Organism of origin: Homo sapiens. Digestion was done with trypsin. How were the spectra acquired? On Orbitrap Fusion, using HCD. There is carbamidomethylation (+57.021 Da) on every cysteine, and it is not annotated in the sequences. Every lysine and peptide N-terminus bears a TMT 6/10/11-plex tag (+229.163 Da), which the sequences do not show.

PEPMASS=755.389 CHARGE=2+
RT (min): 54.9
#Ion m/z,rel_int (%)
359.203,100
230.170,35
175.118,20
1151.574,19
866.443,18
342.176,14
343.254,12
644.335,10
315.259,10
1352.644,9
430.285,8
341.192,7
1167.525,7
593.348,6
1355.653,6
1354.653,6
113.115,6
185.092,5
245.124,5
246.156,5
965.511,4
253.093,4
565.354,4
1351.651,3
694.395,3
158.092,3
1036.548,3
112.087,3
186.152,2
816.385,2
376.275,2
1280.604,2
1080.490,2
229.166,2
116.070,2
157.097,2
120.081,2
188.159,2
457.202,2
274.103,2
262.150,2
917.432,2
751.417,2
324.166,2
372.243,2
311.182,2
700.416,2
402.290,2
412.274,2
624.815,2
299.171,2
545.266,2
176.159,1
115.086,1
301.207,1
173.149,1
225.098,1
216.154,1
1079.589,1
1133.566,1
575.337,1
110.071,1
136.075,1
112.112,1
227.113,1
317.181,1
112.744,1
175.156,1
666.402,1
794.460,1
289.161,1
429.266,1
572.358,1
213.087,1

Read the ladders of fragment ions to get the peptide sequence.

At charge 2+, a precursor m/z of 755.389 gives a neutral mass of 1508.763 Da.

The y series is read from the C-terminus and starts from water plus a proton (19.018):
y1 175.118: +156.100 = R
y2 262.150: +87.032 = S
y3 359.203: +97.053 = P
y ion 545.266: +186.063 = a gap that could be W, or A + D, or E + G
y ion 644.335: +99.069 = V
y ion 816.385: +172.050 = a gap that could be D + G
y ion 917.432: +101.047 = T
y ion 1080.490: +163.058 = Y
y ion 1167.525: +87.035 = S
Mass difference, last y ion to MH+: 342.25 = L/I with the terminal +229.16

Here is the b series, read from the N-terminus and starting from a proton (1.007):
b1 343.254: +342.247 = L/I with the terminal +229.16
b2 430.285: +87.031 = S
b3 593.348: +163.063 = Y
b4 694.395: +101.047 = T
b5 751.417: +57.022 = G
b6 866.443: +115.026 = D
b7 965.511: +99.068 = V
b8 1036.548: +71.037 = A
b9 1151.574: +115.026 = D
What remains between the final b ion and the whole peptide (MH+, less water)? 340.19 = a stretch that the mass alone does not identify

The match is ISYTGDVADPSR (calculated mass 1508.767 Da). Telling L from I takes more than these masses.

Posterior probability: 99%
What each peak is: 112.087 = imm R-NH3, 136.075 = imm Y, 157.097 = int(PS-CO), 158.092 = y1-NH3, 175.118 = y1, 185.092 = int(PS), 213.087 = int(DP), 230.170 = intact tag, 245.124 = y2-NH3, 262.150 = y2, 274.103 = int(TGD), 315.259 = a1, 341.192 = y3-H2O, 342.176 = y3-NH3, 343.254 = b1, 359.203 = y3, 402.290 = a2, 412.274 = b2-H2O, 430.285 = b2, 457.202 = y4-NH3, 545.266 = y5, 565.354 = a3, 575.337 = b3-H2O, 593.348 = b3, 644.335 = y6, 666.402 = a4, 694.395 = b4, 751.417 = b5, 816.385 = y8, 866.443 = b6, 917.432 = y9, 965.511 = b7, 1036.548 = b8, 1080.490 = y10, 1133.566 = b9-H2O, 1151.574 = b9, 1167.525 = y11